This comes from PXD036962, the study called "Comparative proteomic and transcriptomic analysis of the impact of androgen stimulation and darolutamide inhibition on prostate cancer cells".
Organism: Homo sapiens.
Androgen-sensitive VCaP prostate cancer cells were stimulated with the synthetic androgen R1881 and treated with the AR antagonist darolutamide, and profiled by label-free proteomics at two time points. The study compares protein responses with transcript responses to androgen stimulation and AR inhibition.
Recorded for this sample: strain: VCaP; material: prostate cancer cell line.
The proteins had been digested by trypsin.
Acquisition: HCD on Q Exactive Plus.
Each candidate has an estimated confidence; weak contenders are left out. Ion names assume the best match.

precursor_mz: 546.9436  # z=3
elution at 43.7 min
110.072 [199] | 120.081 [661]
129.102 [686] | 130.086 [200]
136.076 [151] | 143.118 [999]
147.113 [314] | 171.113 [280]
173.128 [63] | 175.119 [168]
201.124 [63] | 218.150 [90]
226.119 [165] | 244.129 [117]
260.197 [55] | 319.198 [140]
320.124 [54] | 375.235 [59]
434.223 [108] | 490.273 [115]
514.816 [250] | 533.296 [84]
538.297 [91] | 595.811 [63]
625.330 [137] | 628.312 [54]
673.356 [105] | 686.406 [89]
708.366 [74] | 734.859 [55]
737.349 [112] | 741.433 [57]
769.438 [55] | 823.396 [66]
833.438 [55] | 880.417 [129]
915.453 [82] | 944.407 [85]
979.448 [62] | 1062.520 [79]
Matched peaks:
y1 +K 147.113
y2 +A 218.150
y3 +T 319.198
y4 +D 434.223
y5 +V 533.296
y7 +GM(ox) 737.349
y9 +NQ 979.448
y13²⁺ 734.859
b2 +GL 171.113
y1-H2O 129.102
y1-NH3 130.086
y2-NH3 201.124
y7-CH4SO 673.356
y9-CH4SO 915.453
y10-CH4SO 1062.520
a2 143.118
DK internal 244.129
immonium F 120.081
Sequence: GLVDKFNQGM(ox)VDTAK
Confidence: confident, 99%
Modified residues: oxidation on M10 | Precursor error: +0.4 ppm | Matched intensity: 65% | Bond coverage: 8 of 14 | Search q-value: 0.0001 | Protein match: Protein disulfide isomerase CRELD2 (CRELD2, Q6UXH1) | Position in protein: 36-50 | Stretches of unproven order: G1-L2, V3-F6, N7-Q8, G9-M10